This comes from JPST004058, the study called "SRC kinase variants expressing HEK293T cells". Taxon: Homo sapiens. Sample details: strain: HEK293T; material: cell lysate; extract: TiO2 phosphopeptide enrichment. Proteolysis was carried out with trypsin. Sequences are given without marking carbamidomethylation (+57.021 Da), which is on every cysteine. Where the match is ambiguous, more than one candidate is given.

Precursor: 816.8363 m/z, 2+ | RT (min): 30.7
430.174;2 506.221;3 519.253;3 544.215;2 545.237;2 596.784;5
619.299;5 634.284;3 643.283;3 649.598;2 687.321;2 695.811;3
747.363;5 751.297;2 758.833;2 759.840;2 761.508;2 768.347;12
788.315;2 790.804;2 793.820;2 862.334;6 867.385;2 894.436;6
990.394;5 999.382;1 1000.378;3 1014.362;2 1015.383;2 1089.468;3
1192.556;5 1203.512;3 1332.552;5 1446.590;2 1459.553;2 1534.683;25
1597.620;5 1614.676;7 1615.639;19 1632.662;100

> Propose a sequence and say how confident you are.
WNENVQY(ph)LSEDR (0.99)

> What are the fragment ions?
430.17 is b3; 506.22 is y4; 544.22 is b4; 545.24 is y8²⁺; 619.30 is y5; 643.28 is b5; 862.33 is y6; 990.39 is y7; 1014.36 is b7; 1089.47 is y8; 1203.51 is y9; 1332.55 is y10; 1446.59 is y11; 1632.66 is precursor

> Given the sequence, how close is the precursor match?
We calculate m/z 816.8381, so the error is -2.2 ppm.